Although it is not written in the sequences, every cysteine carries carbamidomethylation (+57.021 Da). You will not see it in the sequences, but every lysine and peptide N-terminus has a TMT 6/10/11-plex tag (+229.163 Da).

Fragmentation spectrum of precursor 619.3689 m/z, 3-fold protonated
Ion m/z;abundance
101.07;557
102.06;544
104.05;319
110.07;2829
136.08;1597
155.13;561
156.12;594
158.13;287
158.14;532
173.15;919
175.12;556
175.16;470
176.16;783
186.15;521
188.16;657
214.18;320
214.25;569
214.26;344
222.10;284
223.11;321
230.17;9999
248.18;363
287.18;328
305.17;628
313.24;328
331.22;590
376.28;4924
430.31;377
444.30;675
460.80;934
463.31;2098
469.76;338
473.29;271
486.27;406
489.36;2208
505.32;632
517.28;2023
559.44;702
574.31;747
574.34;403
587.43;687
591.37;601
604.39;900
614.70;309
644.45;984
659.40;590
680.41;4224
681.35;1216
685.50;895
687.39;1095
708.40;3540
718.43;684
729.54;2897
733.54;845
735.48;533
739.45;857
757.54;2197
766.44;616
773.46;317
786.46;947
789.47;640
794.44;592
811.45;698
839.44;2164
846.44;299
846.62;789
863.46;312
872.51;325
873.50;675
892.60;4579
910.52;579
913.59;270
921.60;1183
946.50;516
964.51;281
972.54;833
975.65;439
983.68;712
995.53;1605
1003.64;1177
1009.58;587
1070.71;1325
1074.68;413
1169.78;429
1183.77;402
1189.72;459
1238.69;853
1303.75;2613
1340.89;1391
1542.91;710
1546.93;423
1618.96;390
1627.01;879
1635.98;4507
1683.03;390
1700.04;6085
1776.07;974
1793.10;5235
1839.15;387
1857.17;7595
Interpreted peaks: {"376.28": "y1 +K", "489.36": "y2 +L", "604.39": "y3 +D", "718.43": "y4 +N", "789.47": "y5 +A", "587.43": "b1 +K", "644.45": "b2 +G", "757.54": "b3 +L", "460.80": "b4^2+ +Y", "872.51": "y6-64", "1003.64": "b5-64", "1074.68": "b6-64", "1303.75": "b8-64", "559.44": "a1", "729.54": "a3", "104.05": "imm(M)", "136.08": "imm(Y)", "230.17": "cleaved tag"}
Likeliest peptide: KGLYM[+15.9949]ANDLK (99%)
Mods: oxidation on M5
Elemental formula: C75[13C]12H145N16[15N]3O22S
Share of listed intensity explained: 28%
Bonds covered: 9 of 9
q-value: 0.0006
Precursor neutral mass: 1855.085 Da
Order not shown by the fragments: none

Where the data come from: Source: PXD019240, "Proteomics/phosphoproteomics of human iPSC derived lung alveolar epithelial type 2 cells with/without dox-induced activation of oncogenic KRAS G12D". Origin (species): Homo sapiens. Recorded for this sample: strain: iPSC line with NKX2-1 GFP and SFTPC tdTomato reporters; material: iPSC-derived alveolar epithelial type 2 cells; genotype: doxycycline-inducible KRAS G12D in AAVS1; extract: whole proteome; tmt mix: doxycycline vs vehicle. The peptides result from digestion with trypsin. Instrument used: Q Exactive HF-X. Fragment peaks have been charge-reduced to 1+ wherever their charge could be determined.